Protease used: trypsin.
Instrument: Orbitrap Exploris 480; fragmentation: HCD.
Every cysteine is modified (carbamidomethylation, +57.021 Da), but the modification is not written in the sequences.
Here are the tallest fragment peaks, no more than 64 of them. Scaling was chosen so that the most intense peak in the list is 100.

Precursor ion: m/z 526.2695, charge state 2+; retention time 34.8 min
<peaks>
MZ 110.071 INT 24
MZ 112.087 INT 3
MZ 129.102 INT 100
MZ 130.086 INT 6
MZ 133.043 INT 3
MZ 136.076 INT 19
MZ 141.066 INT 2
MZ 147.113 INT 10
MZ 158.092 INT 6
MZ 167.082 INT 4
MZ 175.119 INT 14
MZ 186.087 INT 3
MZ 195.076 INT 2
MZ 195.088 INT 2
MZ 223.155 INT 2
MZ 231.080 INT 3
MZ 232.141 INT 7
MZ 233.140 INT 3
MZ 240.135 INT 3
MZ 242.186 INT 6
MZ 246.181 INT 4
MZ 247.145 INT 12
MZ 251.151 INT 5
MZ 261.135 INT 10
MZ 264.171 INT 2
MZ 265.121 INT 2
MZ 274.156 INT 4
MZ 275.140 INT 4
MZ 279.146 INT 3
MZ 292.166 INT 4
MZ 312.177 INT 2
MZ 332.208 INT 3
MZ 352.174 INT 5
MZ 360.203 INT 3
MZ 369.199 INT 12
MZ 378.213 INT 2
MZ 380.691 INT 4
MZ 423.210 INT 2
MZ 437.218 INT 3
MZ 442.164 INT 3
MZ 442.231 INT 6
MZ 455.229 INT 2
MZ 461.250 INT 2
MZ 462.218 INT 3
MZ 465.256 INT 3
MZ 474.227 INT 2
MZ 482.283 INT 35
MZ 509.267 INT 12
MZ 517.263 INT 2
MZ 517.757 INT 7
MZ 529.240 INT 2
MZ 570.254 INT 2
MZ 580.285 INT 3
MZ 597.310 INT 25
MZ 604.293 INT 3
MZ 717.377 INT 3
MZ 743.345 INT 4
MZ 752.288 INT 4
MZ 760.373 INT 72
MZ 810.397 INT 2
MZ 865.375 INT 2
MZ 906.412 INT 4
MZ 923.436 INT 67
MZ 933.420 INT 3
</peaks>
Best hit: KYYDIHGR, secure, 99%
Modified residues: none; Precursor error: -0.2 ppm; Backbone bonds with an ion: 7 of 7; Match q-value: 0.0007
Peak identities: 175.119 is y(1), 232.141 is y(2), 369.199 is y(3), 482.283 is y(4), 597.310 is y(5), 760.373 is y(6), 380.691 is y(6)^2, 923.436 is y(7), 462.218 is y(7)^2, 292.166 is b(2), 455.229 is b(3), 570.254 is b(4), 158.092 is y(1)-NH3, 352.174 is y(3)-NH3, 465.256 is y(4)-NH3, 580.285 is y(5)-NH3, 743.345 is y(6)-NH3, 906.412 is y(7)-NH3, 274.156 is b(2)-H2O, 275.140 is b(2)-NH3, 437.218 is b(3)-H2O, 264.171 is a(2), 517.263 is precursor-H2O^2, 517.757 is precursor-NH3^2, 195.088 is int(HG), 223.155 is int(IH-CO), 251.151 is int(IH), 442.164 is int(YYD), 529.240 is int(YDIH), 110.071 is immonium H, 112.087 is immonium R-NH3, 136.076 is immonium Y